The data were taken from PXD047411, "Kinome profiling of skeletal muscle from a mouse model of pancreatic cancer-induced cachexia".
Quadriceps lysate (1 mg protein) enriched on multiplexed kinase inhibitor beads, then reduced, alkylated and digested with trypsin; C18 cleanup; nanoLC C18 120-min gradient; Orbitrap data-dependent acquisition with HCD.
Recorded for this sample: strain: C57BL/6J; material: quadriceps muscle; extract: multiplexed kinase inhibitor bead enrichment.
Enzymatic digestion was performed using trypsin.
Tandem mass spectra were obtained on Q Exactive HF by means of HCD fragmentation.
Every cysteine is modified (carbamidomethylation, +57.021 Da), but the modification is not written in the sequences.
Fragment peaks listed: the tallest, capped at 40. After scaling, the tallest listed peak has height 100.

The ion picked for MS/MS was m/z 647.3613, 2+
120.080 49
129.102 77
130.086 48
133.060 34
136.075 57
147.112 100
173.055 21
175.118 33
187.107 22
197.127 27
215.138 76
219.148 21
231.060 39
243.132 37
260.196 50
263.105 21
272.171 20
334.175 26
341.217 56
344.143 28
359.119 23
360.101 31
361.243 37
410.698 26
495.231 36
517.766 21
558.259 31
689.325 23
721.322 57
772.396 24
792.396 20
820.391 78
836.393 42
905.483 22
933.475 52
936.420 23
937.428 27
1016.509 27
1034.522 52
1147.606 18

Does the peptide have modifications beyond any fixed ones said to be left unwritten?
None.

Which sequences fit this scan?
RDTGQYVLTLK
Assignment confidence: high, 99%
Other possibilities: none

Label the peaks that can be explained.
y1-H2O 129.102 | y1-NH3 130.086 | imm(Y) 136.075 | y1 147.112 | internal-LT-H2O 197.127 | internal-LT 215.138 | y2 260.196 | y3 361.243 | b7²⁺ 410.698 | b9²⁺ 517.766 | b5 558.259 | b6 721.322 | a7 792.396 | b7 820.391 | a8 905.483 | b8 933.475 | b9-H2O 1016.509 | b9 1034.522 | b10 1147.606

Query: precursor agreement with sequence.
The error is -0.6 ppm, given a calculated m/z of 647.3617.

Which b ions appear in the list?
b5, b6, b7, b8, b9 and b10.

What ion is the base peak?
m/z 147.112 is labelled y1, which refers to the last residue (K), charge 1+.